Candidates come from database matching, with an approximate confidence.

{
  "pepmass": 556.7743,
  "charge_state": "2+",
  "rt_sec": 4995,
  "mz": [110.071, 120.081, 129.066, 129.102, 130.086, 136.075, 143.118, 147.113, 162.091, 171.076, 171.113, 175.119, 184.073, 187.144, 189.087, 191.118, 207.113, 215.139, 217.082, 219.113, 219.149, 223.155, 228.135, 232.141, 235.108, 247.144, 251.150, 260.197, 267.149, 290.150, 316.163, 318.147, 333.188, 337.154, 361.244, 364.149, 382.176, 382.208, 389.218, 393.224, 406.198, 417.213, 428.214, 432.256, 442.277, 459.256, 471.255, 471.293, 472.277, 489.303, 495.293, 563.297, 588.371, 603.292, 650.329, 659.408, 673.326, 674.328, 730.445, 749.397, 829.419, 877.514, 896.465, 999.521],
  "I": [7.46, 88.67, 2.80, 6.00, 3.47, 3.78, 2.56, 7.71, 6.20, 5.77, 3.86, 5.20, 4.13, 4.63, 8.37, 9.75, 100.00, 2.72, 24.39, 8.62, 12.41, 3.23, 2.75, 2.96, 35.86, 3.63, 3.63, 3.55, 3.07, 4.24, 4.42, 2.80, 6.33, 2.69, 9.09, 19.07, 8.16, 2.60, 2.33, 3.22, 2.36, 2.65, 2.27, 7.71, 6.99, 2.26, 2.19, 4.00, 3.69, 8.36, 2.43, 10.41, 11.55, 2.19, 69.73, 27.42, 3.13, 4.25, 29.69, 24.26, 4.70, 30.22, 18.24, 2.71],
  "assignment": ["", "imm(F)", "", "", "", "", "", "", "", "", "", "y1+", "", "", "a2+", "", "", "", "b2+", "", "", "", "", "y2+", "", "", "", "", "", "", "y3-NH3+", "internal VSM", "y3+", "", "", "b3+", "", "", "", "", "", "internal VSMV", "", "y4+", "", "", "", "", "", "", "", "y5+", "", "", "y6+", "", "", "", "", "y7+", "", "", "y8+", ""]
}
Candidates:
  TDFVSMVTGR | 0.99
Modifications: none; Chemical formula: C47H77N13O16S; Theoretical neutral mass: 1111.5332 Da; Intensity explained: 41%; Bond coverage: 8 of 9; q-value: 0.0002; Protein: Catalase (A0A0F7SEQ8); Neutral mass: 1111.534 Da; Order not fixed by the main ion series: T1-D2
Probably co-isolated: SFFAAVQTLK/2 at m/z 556.31, with y1+ 147.113, b2+ 235.108, y2+ 260.197, y3+ 361.244, b3+ 382.176, y4+ 489.303, y5+ 588.371, y6+ 659.408, y7+ 730.445, y8+ 877.514

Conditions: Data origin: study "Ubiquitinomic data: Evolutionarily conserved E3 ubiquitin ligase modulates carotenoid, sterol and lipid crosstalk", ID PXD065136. Source organism: Phaffia rhodozyma. Experimental condition: strain: CBS 6938; genotype: wild type; material: cells; time: 12 h culture; extract: K-ε-GG ubiquitin remnant peptide enrichment. The proteins had been digested by trypsin. The fragmentation method was HCD, and the measurements were made on Q Exactive HF-X.